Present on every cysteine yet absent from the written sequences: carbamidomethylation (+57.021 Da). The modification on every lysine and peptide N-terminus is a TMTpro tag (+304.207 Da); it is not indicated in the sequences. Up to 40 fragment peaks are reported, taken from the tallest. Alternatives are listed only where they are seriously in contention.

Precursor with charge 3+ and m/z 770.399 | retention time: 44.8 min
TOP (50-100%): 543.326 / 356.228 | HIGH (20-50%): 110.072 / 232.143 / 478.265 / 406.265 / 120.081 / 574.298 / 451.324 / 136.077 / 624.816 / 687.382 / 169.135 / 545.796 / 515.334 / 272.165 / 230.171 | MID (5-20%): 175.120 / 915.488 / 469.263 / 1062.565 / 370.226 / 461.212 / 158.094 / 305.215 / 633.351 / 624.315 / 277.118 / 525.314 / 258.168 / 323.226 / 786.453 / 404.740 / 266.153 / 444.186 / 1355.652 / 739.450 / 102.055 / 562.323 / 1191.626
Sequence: THPVSEYEFEVIIGGDGR
Certainty: 0.99
Formula: C97[13C]7H158N24[15N]2O33; Bonds covered: 12 of 17; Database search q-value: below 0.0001; Protein: [F-actin]-monooxygenase MICAL3 (Mical3, Q8CJ19); Residues: 208-225; Organism: Mus musculus; Order not shown by the fragments: P3-V4, S5-E6, Y7-E8, G14-D16
Peak assignments: 543.326 b(2) | 110.072 imm(H) | 232.143 y(2) | 478.265 b(6)++ | 406.265 b(1) | 120.081 imm(F) | 574.298 y(6) | 136.077 imm(Y) | 687.382 y(7) | 515.334 a(2) | 272.165 b(2)++ | 175.120 y(1) | 915.488 y(9) | 469.263 b(6)-H2O++ | 1062.565 y(10) | 370.226 b(4)++ | 461.212 y(5) | 158.094 y(1)-NH3 | 305.215 intact tag | 624.315 b(8)++ | 277.118 internal EF | 525.314 b(2)-H2O | 786.453 y(8) | 404.740 b(5)-H2O++ | 444.186 y(5)-NH3 | 739.450 b(4) | 102.055 imm(E)

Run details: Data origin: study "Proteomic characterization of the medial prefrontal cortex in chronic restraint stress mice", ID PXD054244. The biological source of the sample is Mus musculus. Digestion: trypsin. The peptides were measured on Orbitrap Fusion Lumos.